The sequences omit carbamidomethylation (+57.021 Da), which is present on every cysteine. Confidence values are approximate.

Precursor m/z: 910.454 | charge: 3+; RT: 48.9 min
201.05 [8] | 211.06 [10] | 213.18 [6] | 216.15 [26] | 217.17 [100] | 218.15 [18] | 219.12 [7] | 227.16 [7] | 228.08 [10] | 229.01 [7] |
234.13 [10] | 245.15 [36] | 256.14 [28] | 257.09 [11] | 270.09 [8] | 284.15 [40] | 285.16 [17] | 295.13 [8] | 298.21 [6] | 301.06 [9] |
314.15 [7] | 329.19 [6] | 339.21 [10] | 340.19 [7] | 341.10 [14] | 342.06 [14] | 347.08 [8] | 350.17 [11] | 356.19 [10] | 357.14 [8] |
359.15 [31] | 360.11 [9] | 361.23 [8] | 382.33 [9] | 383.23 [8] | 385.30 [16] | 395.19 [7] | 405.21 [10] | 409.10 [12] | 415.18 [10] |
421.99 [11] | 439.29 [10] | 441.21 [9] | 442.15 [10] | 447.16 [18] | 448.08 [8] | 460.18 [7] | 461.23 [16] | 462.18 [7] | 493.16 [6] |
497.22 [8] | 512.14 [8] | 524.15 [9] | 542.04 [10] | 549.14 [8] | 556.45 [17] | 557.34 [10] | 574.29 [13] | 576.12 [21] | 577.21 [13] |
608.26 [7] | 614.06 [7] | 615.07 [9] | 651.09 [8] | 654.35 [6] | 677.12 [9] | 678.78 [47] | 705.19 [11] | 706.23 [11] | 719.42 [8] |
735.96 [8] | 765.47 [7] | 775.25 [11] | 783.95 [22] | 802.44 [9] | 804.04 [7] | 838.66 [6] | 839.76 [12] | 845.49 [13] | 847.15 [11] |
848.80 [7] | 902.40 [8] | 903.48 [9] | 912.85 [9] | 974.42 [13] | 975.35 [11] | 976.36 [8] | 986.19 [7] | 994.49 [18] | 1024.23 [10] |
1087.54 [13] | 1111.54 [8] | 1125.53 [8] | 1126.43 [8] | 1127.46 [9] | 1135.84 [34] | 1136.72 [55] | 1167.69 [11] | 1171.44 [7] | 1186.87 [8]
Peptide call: MINTPWYEEPIPFHEAAEIGTRK (99%)
Modified residues: none
Chemical formula: C125H185N31O36S
Matched intensity: 29%
Backbone bonds with an ion: 9 of 22
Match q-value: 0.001
Protein: Stage IV sporulation protein A (spoIVA, P35149)
Residues: 117-139
Taxon: Bacillus subtilis
Measured neutral mass: 2728.340 Da
Order taken from the database: M1-I2, P5-W6, Y7-F13, A16-E18, G20-K23
Peak labels:
217.17 a2
227.16 b2-H2O
245.15 b2
341.10 b3-H2O
359.15 b3
360.11 b3 iso1
442.15 b4-H2O
460.18 b4
461.23 y4
574.29 y5
678.78 y12++ or b11-H2O++
845.49 y8
974.42 y9
994.49 y17++
1111.54 y10
1135.84 y19++

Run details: The sample material stems from Bacillus subtilis subsp. subtilis NCIB 3610 = ATCC 6051 = DSM 10. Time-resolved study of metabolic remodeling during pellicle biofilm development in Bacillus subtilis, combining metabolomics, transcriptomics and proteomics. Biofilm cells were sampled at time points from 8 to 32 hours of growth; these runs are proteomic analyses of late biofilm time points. Digestion of the proteins employed trypsin. Spectra were acquired by HCD fragmentation. MS2 resolution: low (0.5 m/z tolerance).